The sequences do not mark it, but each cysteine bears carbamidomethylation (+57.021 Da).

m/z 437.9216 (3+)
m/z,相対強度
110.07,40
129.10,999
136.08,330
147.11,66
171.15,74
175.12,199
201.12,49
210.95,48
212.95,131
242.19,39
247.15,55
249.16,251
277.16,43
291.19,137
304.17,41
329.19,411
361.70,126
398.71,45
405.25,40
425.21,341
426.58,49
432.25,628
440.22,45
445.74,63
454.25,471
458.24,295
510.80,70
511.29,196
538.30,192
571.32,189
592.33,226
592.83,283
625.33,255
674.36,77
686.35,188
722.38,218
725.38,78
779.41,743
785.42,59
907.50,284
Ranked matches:
  KYIKGPSLSYR (0.99)
Modified residues: none; Chemical formula: C61H98N16O16; Calculated mass: 1310.7347 Da; Precursor mass error: +6.3 ppm; Intensity explained: 61%; Protein: PWWP domain-containing DNA repair factor 3A (PWWP3A, Q2TAK8); Protein's organism: Homo sapiens; Observed mass: 1310.743 Da; Residues the ladder does not order: S9-Y10
Assignments: y(1) (175.12), y(3) (425.21), y(4) (538.30), y(5) (625.33), y(6) (722.38), y(6)^2 (361.70), y(7) (779.41), y(8) (907.50), y(8)^2 (454.25), y(9)^2 (510.80), y(10)^2 (592.33), b(3) (405.25), y(5)-H2O^2 (304.17), y(8)-NH3^2 (445.74), p-NH3^3 (432.25), internal-SL (201.12), internal-IK (242.19), internal-YI-CO (249.16), internal-YI (277.16), immonium Y (136.08), y(10)^2 isotope (592.83)

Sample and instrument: Source organism: Homo sapiens. The experiment used HCD for fragmentation.